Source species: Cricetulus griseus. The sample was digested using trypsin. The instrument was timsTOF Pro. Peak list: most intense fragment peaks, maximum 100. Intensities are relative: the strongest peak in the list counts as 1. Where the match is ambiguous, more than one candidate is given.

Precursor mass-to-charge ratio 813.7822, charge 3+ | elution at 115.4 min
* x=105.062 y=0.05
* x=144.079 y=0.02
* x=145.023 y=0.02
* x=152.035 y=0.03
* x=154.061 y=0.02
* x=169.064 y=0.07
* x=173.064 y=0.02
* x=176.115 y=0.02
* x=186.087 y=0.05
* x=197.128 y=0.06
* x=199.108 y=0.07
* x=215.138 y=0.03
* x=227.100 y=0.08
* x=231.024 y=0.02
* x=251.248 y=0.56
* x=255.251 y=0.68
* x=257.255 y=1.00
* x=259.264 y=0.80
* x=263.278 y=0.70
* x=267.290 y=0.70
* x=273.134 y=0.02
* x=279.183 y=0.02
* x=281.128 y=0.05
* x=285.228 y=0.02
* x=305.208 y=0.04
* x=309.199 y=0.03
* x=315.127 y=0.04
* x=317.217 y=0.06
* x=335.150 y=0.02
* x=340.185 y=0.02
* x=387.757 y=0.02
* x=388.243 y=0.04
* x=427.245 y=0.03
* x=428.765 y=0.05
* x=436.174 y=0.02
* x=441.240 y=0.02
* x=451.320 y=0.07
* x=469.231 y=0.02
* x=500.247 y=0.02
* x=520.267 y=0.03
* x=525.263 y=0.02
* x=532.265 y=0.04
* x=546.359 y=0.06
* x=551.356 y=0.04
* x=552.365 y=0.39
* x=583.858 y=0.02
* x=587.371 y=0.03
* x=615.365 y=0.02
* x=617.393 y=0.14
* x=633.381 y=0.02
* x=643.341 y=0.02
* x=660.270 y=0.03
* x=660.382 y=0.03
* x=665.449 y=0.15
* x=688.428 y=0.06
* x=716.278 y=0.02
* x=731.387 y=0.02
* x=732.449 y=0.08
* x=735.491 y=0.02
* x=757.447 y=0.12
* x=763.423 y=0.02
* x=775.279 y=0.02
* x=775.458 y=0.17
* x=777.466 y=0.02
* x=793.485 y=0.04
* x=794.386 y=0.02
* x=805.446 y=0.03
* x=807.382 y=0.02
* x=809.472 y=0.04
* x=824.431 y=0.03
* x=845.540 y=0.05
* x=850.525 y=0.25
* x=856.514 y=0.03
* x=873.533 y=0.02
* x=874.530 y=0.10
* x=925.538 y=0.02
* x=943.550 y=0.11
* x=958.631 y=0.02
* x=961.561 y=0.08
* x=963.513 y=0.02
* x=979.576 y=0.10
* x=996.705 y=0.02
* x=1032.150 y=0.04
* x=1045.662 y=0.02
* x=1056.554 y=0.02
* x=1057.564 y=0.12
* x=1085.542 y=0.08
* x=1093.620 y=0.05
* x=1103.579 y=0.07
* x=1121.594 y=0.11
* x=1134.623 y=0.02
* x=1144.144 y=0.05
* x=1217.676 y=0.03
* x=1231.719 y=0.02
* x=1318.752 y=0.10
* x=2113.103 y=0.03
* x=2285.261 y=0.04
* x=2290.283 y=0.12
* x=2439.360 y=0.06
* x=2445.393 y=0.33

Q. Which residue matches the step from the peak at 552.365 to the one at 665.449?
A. Gap of 113.084 observed, consistent with residue mass 113.084 for leucine or isoleucine (L/I).

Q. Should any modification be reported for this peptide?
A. Yes, it has a TMTpro tag on the N-terminus, carbamidomethylation on C8 and a TMTpro tag on K17.

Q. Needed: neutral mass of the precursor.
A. 2438.325 Da, from (m/z − 1.00728) × 3.

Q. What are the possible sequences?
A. (+304.21)-QLAASVSC(+57.02)PELEGQITK(+304.21)
Estimated probability: 0.99

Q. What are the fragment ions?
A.
* 451.320 = y1
* 552.365 = y2
* 665.449 = y3
* 850.525 = y5
* 979.576 = y6
* 1318.752 = y9
* 546.359 = b2
* 617.393 = b3
* 688.428 = b4
* 775.458 = b5
* 874.530 = b6
* 961.561 = b7
* 1121.594 = b8
* 731.387 = y10-NH3²⁺
* 824.431 = y12-NH3²⁺
* 757.447 = b5-H2O
* 856.514 = b6-H2O
* 943.550 = b7-H2O
* 1103.579 = b8-H2O
* 315.127 = internal-EGQ
* 340.185 = internal-PEL
* 469.231 = internal-PELE

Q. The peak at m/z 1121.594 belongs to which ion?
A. Ion: b8. m/z: 1121.594. Corresponds to the first 8 residues (QLAASVSC), charge 1+.

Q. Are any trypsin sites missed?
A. Missed sites: 0.

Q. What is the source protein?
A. Nesprin-2 (Syne2, A0A9J7G3Y9), residues 4901 to 4917; the same sequence is also encoded elsewhere (other genes: 1).